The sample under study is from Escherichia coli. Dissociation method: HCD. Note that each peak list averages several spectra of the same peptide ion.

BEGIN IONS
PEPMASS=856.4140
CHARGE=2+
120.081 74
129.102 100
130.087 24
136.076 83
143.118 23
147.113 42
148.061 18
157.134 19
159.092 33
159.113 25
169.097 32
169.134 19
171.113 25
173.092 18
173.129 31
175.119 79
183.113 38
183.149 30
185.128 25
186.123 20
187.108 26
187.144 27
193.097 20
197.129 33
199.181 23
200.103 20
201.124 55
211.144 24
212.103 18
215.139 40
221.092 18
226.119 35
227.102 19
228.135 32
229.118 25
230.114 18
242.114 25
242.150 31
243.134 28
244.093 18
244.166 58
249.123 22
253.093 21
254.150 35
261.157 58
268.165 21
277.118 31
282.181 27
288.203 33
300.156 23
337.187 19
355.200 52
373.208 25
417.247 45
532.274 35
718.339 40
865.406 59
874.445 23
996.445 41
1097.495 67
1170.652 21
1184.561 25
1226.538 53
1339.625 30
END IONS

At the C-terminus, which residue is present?
Lysine [K].

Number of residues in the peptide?
16 residues long.

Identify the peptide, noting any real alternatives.
LSATLETMFADDGVNK (99%)

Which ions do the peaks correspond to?
mz,ion
147.113,y1
261.157,y2
417.247,y4
532.274,y5
718.339,y7
865.406,y8
996.445,y9
1097.495,y10
1226.538,y11
1339.625,y12
201.124,b2
373.208,b4
129.102,y1-H2O
130.087,y1-NH3
183.113,b2-H2O
254.150,b3-H2O
355.200,b4-H2O
173.129,a2
244.166,a3
120.081,immonium F